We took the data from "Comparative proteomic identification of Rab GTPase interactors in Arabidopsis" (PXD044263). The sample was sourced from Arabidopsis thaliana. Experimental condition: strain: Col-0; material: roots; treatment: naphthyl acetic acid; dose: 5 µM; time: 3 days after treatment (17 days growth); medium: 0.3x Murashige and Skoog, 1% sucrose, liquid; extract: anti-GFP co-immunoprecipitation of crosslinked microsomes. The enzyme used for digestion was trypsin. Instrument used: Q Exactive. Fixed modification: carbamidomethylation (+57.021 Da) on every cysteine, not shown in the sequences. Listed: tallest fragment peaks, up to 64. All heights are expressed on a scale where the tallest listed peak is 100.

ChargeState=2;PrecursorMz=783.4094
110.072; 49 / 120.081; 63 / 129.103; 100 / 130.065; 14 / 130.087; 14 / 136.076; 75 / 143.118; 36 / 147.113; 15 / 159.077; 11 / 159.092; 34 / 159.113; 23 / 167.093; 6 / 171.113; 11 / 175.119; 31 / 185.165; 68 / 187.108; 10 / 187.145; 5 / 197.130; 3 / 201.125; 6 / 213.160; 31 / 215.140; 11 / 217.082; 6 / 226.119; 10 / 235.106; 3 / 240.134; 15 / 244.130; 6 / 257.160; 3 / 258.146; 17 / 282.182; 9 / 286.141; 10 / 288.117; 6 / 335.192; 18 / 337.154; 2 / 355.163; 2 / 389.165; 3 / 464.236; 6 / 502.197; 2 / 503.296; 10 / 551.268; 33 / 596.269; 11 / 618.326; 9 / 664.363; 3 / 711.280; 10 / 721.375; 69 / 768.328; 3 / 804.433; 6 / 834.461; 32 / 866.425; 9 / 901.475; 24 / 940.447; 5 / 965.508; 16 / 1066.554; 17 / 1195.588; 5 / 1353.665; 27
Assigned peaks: y1 (147.113), y3 (335.192), y4 (464.236), y5 (551.268), y6 (664.363), y7 (721.375), y8 (834.461), y9 (965.508), y10 (1066.554), y11 (1195.588), y13 (1353.665), b2 (213.160), y1-H2O (129.103), y1-NH3 (130.087), b3-H2O (282.182), a2 (185.165), int(VSA-H2O) (240.134), int(VSA) (258.146), int(SAE) (288.117), int(SAET) (389.165)
Peptide candidates:
* IVSAETMIGLSESTK 99%
Modified residues: none
Calculated monoisotopic mass: 1564.8018 Da
Cleavages seen: 11 of 14
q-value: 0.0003
Residues the ladder does not order: I1-V2, S3-A4, S13-T14
Probable co-eluting peptide: VLHQQMEFFSSNPSVDTLNR [z=3] - y1 (175.119), y4 (503.296), y5 (618.326), b7 (866.425), y8 (901.475)